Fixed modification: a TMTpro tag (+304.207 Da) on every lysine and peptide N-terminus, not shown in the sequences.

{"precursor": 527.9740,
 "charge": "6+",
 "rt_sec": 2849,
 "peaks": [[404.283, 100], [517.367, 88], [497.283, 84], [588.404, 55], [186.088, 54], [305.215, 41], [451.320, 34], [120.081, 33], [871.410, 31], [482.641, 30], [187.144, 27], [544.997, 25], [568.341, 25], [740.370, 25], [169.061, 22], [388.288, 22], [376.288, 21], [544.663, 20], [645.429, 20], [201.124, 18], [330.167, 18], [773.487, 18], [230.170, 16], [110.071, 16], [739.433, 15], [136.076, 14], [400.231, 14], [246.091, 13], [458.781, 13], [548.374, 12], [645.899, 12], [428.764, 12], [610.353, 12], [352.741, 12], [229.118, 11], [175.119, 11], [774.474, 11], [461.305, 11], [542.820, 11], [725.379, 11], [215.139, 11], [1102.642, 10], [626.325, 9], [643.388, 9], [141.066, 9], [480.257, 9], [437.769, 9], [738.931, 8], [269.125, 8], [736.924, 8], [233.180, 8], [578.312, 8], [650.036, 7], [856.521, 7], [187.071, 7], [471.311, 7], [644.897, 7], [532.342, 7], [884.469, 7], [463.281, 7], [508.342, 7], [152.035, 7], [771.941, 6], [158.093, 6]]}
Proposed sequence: VLAGQTLDINMAGEPKPDRPK (confidence 99%)
Modifications: only the fixed ones
Theoretical neutral mass: 3161.8052 Da
Explained intensity: 45%
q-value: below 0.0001
Organism: Homo sapiens
Neutral mass: 3161.800 Da
Peaks accounted for: 305.215: whole tag, 330.167: internal-TLD, 352.741: y3++, 376.288: a1, 404.283: b1, 451.320: y1, 458.781: y5++, 482.641: y7+++, 517.367: b2, 544.663: y9+++, 544.997: y9+++ isotope, 548.374: y2, 568.341: y10+++, 588.404: b3, 645.429: b4, 650.036: y12+++, 773.487: b5, 856.521: b6-H2O, 1102.642: b8

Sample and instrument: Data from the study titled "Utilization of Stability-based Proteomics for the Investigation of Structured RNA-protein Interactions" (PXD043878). Taxonomy: Homo sapiens. Recorded for this sample: strain: LNCaP; material: nuclear lysate. Proteolysis: trypsin. Instrument: Orbitrap Exploris 480; fragmentation: HCD.